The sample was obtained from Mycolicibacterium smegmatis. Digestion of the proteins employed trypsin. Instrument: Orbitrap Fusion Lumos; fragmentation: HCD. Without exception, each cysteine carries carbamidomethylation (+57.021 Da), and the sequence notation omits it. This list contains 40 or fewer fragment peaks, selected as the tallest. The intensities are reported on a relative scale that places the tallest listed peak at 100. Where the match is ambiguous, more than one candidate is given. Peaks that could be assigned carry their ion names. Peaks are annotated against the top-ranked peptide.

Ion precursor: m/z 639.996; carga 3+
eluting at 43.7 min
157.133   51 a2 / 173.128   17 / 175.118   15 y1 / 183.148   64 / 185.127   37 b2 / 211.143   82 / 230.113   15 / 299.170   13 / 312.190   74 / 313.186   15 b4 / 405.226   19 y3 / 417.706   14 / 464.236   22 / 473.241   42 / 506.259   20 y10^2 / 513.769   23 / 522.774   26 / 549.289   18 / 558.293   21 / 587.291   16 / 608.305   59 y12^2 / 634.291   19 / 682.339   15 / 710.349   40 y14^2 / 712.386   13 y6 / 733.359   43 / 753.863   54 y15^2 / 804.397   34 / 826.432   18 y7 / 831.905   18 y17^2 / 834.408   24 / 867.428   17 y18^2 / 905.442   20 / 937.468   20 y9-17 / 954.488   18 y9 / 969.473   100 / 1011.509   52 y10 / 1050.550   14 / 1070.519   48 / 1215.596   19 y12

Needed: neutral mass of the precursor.
That works out to 1916.966 Da: (m/z − 1.00728) × 3.

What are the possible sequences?
AIAGVSGFGFGGANAHVVMR (99%)

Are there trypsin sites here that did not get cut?
Missed cleavages: none.

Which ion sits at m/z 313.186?
The peak at m/z 313.186 is b4: the first 4 residues (AIAG), charge 1+.

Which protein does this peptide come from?
Polyketide synthase PKS13 (pks13, I7FMV0), residues 526 to 545; it is shared, with other genes numbering 1.